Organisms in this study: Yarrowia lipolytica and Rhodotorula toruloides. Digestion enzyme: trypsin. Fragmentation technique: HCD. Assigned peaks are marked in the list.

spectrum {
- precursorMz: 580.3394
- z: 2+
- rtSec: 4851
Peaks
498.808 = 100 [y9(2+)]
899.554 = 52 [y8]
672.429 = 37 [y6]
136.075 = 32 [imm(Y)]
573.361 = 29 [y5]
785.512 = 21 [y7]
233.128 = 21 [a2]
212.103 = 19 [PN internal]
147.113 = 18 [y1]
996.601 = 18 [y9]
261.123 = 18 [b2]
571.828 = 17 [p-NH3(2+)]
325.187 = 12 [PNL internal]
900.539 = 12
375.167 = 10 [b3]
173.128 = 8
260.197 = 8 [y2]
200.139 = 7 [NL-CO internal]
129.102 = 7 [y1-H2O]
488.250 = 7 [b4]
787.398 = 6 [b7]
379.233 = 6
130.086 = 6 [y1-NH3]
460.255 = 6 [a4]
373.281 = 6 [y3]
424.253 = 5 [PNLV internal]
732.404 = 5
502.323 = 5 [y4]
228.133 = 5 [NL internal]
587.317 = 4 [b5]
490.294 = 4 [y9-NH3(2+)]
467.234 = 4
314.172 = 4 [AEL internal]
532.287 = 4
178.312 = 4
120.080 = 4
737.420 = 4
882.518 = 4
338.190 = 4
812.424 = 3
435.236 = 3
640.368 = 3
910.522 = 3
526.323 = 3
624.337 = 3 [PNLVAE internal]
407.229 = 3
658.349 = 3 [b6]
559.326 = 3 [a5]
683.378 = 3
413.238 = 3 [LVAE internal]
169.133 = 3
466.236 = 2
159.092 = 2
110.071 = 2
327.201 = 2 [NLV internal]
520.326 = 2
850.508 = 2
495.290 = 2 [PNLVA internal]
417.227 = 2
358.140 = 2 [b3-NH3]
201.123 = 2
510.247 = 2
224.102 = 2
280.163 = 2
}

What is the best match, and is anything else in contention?
YPNLVAELIK, probability 99%

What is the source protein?
Dipeptidase (FGENESH: predicted gene_2.319, A0A0K3C6L1, Rhodotorula toruloides), residues 413 to 422.

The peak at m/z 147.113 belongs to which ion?
The ion y1 gives the peak at m/z 147.113; it corresponds to the last residue (K), charge 1+.